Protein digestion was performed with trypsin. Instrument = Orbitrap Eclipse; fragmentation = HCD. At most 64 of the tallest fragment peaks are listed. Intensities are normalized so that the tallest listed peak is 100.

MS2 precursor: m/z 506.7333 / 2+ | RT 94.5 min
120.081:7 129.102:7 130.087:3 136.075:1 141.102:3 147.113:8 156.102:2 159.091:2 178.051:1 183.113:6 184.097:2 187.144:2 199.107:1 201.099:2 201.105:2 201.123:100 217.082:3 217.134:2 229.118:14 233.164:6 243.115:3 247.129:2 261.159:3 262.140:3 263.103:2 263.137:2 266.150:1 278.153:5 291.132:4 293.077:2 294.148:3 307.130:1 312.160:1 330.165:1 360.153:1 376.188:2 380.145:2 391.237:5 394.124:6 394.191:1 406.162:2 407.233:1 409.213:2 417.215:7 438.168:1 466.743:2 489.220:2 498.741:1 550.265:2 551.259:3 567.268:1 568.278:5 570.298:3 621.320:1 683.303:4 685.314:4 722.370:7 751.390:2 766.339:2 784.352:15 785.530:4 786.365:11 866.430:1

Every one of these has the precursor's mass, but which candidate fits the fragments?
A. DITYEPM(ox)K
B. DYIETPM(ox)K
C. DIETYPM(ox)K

DITYEPM(ox)K, candidate A.

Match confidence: strong
Annotated peaks: a2 (201.123); y6 (784.352); b2 (229.118); y1 (147.113); y1-H2O (129.102); y5 (683.303); y2 (294.148); y1-NH3 (130.087); y6-H2O (766.339); Imm-Y (136.075); b3 (330.165)